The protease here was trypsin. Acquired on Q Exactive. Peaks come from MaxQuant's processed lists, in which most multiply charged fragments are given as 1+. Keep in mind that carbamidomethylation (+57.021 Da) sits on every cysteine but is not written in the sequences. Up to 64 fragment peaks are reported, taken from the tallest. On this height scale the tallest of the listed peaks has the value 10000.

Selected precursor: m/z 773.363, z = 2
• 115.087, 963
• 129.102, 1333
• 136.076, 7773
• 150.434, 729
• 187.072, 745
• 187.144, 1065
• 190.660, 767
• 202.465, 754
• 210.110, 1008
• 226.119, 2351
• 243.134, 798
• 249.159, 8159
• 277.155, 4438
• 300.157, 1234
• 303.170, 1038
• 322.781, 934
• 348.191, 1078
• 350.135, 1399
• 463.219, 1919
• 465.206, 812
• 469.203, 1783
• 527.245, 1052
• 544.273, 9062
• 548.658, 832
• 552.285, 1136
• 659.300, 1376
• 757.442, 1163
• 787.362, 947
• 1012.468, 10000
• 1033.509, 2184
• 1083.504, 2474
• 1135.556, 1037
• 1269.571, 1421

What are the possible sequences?
1. YLADAPQQDPEGNK (99%)

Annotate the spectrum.
544.273	y5+
659.300	y6+
787.362	y7+
1012.468	y9+
1083.504	y10+
1269.571	y12+
277.155	b2+
348.191	b3+
463.219	b4+
129.102	y1-H2O+
527.245	y5-NH3+
249.159	a2+
187.072	internal-AD
226.119	internal-PQ
300.157	internal-LAD
469.203	internal-PQQD
136.076	imm. Y

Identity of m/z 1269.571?
m/z 1269.571 is y12+: the last 12 residues (ADAPQQDPEGNK), charge 1+.

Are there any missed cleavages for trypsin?
None.

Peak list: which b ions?
b2, b3 and b4.